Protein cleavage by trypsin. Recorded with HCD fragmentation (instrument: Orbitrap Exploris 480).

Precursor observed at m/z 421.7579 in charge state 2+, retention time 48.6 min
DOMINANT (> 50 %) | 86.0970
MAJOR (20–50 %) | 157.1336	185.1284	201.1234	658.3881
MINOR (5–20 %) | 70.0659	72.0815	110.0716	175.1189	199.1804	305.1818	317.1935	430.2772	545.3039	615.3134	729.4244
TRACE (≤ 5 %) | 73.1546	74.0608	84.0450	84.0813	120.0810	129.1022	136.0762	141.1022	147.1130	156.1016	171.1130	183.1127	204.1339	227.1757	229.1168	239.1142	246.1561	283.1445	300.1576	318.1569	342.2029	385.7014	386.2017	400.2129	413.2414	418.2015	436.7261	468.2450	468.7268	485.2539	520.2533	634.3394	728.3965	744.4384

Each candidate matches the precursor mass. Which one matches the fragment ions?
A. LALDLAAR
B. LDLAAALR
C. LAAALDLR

Choice A, LALDLAAR.

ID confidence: confident, 99%
Peaks accounted for: 86.10 -> immonium L/I, 157.13 -> a2, 175.12 -> y1, 185.13 -> b2, 201.12 -> internal-LD-CO, 229.12 -> internal-LD, 246.16 -> y2, 300.16 -> internal-ALD, 317.19 -> y3, 342.20 -> internal-LDL, 413.24 -> b4, 430.28 -> y4, 545.30 -> y5, 658.39 -> y6, 729.42 -> y7
Probably co-isolated: ILFYTGK/2 at m/z 421.24, with 147.11 -> y1, 204.13 -> y2, 227.18 -> b2, 305.18 -> y3, 468.25 -> y4, 615.31 -> y5, 728.40 -> y6